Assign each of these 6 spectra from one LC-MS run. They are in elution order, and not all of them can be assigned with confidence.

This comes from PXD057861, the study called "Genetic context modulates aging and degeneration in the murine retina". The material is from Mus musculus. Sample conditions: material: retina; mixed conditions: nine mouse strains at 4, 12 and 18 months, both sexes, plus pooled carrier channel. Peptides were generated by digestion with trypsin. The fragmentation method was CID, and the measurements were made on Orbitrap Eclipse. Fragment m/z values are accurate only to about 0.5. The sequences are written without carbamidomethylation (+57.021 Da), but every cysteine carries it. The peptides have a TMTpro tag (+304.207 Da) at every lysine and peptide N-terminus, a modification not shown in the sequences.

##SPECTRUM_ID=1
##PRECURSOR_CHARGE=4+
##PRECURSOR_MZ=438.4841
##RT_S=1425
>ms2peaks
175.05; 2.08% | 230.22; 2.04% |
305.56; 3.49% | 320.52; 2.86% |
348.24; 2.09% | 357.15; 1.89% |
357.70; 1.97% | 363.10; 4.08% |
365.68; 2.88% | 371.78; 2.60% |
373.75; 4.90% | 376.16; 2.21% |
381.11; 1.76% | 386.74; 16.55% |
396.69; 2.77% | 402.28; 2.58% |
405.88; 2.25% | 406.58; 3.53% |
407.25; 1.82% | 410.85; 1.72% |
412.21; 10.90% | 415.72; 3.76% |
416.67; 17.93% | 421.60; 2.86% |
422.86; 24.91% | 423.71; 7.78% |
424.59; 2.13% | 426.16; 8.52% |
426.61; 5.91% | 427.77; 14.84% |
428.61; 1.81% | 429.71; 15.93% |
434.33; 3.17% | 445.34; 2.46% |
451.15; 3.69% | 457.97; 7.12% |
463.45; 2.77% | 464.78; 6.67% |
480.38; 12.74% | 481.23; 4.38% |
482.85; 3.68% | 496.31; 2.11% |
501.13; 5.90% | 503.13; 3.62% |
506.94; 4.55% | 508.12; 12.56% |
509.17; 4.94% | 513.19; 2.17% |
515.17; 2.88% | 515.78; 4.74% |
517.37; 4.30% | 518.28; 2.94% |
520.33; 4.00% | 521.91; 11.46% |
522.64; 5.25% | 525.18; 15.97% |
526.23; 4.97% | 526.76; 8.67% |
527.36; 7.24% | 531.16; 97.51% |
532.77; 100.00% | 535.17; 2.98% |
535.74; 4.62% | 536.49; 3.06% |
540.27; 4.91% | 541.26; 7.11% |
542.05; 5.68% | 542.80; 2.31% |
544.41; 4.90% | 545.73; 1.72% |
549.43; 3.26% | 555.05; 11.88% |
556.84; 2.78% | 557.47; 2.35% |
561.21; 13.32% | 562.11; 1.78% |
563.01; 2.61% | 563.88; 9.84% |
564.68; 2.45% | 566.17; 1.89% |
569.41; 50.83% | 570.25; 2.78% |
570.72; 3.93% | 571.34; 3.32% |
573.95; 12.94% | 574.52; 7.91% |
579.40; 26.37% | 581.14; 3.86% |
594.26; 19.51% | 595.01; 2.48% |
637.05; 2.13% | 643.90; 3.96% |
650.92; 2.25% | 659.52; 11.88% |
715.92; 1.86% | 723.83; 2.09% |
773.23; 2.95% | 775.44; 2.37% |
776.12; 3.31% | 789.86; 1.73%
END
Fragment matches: no ion series assigned
Ranking: not identified

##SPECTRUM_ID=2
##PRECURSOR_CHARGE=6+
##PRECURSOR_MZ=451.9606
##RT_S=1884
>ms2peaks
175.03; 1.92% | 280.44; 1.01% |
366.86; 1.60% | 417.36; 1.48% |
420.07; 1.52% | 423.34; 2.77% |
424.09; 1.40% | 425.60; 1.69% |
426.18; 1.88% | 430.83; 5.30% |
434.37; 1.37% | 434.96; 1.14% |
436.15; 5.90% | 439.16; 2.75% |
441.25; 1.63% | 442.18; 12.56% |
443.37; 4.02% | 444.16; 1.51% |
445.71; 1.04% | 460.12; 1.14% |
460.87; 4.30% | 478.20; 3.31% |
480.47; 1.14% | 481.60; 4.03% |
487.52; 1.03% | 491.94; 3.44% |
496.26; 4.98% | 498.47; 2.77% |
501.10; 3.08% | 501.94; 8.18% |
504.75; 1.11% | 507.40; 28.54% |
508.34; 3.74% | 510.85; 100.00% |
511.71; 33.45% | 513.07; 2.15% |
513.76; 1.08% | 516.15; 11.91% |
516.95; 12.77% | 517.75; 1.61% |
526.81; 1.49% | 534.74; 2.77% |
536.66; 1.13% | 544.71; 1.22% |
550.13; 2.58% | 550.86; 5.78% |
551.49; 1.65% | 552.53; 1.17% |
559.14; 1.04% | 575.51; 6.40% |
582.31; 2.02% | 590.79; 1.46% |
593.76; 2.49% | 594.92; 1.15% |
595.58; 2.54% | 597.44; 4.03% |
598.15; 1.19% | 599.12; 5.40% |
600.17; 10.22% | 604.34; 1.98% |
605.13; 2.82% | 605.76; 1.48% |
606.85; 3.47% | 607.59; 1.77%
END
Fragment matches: no ion series assigned
Ranking: unassigned

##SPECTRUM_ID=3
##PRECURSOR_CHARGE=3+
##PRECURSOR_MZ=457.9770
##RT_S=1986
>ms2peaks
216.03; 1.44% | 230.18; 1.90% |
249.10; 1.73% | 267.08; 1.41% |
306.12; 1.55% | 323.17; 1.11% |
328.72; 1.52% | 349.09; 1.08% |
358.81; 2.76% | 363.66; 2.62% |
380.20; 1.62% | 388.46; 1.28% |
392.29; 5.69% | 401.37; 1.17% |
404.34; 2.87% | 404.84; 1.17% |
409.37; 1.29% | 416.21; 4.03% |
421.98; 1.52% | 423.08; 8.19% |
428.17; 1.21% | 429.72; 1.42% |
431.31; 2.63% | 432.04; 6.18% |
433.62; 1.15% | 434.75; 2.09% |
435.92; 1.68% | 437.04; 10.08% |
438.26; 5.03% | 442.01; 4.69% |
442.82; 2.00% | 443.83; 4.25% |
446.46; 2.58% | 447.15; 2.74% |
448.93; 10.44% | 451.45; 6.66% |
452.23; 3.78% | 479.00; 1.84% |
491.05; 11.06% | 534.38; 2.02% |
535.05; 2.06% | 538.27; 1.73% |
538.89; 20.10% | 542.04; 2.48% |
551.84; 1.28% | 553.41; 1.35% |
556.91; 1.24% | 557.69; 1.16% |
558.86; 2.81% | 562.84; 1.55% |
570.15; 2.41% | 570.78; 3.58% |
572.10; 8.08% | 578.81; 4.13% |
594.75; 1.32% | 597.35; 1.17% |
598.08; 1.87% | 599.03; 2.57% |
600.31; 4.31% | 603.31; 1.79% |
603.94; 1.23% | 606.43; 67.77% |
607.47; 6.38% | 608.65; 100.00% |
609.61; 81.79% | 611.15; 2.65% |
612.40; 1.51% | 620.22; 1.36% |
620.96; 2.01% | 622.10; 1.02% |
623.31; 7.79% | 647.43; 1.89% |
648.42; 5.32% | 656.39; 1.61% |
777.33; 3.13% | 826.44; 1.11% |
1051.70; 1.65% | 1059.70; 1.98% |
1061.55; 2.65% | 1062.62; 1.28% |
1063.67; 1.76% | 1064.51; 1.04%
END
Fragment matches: no ion series assigned
Ranking: no confident match

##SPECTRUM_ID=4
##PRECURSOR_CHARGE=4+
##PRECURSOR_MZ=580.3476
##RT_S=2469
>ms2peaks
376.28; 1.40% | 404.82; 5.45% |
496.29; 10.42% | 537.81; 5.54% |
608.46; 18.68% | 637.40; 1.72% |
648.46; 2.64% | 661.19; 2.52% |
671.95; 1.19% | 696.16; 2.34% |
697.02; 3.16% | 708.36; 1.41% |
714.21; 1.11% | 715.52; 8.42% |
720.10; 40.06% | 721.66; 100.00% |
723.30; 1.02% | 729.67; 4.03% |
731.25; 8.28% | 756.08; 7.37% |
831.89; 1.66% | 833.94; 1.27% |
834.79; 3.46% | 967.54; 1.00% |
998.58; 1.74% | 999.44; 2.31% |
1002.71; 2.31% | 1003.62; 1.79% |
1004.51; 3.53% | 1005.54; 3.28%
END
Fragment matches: 496.29 -> y4 | 708.36 -> y6 | 756.08 -> y11(2+) | 648.46 -> y12(3+) | 404.82 -> b2(2+) | 1004.51 -> b4 | 608.46 -> b9(3+) | 715.52 -> b12(3+)
Ranking:
1. AKPVSSKPDSAYR (fairly confident, 85%)
Modifications: only the fixed ones | Monoisotopic mass: 2317.3576 Da | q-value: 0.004 | From protein: Fatty acid CoA ligase Acsl3 (Acsl3, Q9CZW4) | Organism: Mus musculus

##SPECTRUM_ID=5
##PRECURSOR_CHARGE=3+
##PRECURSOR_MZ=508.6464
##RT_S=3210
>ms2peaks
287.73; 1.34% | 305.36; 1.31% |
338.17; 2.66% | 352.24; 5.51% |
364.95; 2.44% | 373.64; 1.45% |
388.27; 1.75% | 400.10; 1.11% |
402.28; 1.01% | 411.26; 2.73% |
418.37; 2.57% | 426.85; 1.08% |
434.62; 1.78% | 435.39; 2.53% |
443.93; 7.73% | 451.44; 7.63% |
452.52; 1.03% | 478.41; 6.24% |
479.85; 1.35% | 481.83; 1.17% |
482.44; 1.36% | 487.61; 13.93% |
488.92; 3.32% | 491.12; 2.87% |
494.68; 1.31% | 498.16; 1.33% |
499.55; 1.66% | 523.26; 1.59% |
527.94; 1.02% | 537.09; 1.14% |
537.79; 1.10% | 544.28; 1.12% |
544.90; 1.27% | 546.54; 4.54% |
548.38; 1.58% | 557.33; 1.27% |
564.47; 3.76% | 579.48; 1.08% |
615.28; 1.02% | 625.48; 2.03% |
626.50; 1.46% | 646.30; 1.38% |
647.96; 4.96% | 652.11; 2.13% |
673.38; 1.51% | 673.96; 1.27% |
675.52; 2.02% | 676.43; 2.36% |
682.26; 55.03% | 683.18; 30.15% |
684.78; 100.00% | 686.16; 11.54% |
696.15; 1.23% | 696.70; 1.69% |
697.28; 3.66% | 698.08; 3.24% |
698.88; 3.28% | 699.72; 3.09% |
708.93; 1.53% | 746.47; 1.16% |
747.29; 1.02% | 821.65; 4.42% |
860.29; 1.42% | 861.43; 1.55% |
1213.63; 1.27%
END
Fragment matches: 451.44 -> y1 | 564.47 -> y2 | 821.65 -> y4 | 411.26 -> y4(2+) | 418.37 -> b1 | 352.24 -> b3(2+) | 675.52 -> a3 | 452.52 -> y1 isotope
Ranking:
1. IREPCLK (leaning, 65%)

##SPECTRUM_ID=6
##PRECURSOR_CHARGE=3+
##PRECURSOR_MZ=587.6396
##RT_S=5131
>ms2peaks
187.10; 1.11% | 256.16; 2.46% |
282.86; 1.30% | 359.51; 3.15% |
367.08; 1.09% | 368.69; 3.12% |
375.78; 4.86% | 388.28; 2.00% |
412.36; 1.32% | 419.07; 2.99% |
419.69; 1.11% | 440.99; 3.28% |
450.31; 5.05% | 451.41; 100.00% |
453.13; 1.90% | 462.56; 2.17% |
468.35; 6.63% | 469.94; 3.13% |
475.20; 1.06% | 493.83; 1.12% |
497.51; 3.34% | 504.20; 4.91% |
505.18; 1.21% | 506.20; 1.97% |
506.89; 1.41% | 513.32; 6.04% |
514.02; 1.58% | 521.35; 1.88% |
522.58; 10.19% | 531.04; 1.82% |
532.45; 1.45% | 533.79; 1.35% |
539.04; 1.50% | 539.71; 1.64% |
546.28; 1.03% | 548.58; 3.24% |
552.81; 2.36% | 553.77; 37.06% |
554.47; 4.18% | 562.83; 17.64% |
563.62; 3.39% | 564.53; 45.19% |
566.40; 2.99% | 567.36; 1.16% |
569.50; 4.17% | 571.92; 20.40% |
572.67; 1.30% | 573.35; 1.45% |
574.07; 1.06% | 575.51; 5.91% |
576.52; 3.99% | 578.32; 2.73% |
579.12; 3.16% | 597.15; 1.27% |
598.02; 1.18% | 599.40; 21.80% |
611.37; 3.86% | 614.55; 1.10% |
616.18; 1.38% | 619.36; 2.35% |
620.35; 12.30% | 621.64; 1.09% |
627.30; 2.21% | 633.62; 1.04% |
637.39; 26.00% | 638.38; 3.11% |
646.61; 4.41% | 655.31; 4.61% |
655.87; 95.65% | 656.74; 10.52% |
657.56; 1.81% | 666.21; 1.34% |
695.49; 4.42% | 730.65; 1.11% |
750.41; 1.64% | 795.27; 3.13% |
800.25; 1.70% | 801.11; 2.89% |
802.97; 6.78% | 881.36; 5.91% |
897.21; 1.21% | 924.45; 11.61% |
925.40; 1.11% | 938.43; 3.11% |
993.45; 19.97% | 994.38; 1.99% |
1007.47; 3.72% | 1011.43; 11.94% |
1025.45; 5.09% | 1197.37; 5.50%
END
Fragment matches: no ion series assigned
Ranking: unknown